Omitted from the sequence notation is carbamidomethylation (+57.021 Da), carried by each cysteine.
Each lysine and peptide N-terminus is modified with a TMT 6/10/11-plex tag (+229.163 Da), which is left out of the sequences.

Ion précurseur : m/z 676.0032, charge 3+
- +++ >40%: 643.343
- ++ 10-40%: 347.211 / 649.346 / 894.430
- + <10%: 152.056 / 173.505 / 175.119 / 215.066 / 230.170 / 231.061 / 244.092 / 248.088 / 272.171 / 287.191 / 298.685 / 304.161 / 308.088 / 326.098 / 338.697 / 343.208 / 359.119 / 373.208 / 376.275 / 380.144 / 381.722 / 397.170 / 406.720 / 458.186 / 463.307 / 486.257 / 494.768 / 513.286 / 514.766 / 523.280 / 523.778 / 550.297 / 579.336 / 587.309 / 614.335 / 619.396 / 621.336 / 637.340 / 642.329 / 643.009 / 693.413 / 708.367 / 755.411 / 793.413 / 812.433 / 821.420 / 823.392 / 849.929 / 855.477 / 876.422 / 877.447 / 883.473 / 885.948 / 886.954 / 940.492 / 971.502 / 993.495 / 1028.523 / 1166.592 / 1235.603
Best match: GPEELGAGPES(+79.97)PPRAPR
Match probability: 99%
Other possibilities: none close
Chemical formula: C81[13C]4H138N24[15N]O30P
Theoretical neutral mass: 2024.9884 Da
Error: -0.3 ppm
Bond coverage: 13 of 16
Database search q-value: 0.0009
Species: Homo sapiens
Neutral mass: 2024.988 Da
Interpreted peaks: 175.12 (y1+), 230.17 (intact tag), 272.17 (y2+), 287.19 (b1+), 298.69 (y5++), 338.70 (y6-NH3++), 343.21 (y3+), 347.21 (y6++), 381.72 (y7-H3PO4++), 494.77 (y9-H3PO4++), 513.29 (b3+), 523.28 (y10-H3PO4++), 523.78 (y10-H3PO4++ isotope), 579.34 (y5-NH3+), 587.31 (y12-H3PO4++), 614.34 (a4+), 642.33 (b4+), 643.34 (parent-H3PO4+++), 693.41 (y6+), 708.37 (y14-H3PO4++), 755.41 (b5+), 793.41 (b14-H3PO4++), 812.43 (b6+), 821.42 (y16-H3PO4++), 855.48 (a7+), 883.47 (b7+), 940.49 (b8+), 1166.59 (b10+), 1235.60 (b11-H3PO4+)

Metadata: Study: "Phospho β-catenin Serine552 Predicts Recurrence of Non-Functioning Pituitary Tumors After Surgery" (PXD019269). Biological source: Homo sapiens. Phosphoproteomic comparison of non-functioning pituitary neuroendocrine tumours grouped as non-invasive/non-recurrent, invasive and recurrent, aiming to find phosphorylation markers of recurrence after surgery. Tumour lysates were pooled per subgroup, TMT 4-plex labelled, combined, fractionated into 12 fractions and each fraction run in duplicate. Experimental condition: material: pituitary tumour tissue; clinical group: non-functioning pituitary tumour; extract: TiO2 phosphopeptide enrichment; tmt channels: non-invasive/non-recurrent (126), invasive (127, 129), recurrent (130); fraction: bRPLC fraction 3. Peptides were produced with trypsin as the protease. The measurements used LTQ Orbitrap as the mass spectrometer and HCD for fragmentation.